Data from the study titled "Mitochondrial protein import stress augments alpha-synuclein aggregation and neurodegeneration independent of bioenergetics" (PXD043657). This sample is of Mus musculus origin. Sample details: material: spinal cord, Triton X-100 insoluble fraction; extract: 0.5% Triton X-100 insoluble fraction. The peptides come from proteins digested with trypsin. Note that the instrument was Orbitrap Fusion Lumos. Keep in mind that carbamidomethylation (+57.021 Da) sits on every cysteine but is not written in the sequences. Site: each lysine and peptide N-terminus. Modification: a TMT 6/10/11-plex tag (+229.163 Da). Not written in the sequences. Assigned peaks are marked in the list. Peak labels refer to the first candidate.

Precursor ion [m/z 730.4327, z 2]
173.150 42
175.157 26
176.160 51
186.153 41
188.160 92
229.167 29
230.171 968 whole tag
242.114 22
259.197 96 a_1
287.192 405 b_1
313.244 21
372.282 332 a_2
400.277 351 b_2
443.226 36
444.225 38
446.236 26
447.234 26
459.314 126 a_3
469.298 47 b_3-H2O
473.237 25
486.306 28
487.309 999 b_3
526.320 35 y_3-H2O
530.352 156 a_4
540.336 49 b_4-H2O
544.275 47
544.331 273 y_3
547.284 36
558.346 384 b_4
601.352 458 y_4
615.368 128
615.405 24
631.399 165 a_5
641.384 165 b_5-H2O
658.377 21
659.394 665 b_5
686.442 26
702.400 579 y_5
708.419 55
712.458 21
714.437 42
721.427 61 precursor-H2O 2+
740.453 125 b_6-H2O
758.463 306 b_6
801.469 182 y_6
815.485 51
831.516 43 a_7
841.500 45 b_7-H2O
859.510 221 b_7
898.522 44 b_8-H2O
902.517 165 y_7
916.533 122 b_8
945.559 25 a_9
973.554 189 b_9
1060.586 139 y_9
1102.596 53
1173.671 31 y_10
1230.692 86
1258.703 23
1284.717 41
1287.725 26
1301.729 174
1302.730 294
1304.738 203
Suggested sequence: GLSATVTGGQ[Ammonia-loss]K (confidence 0.40)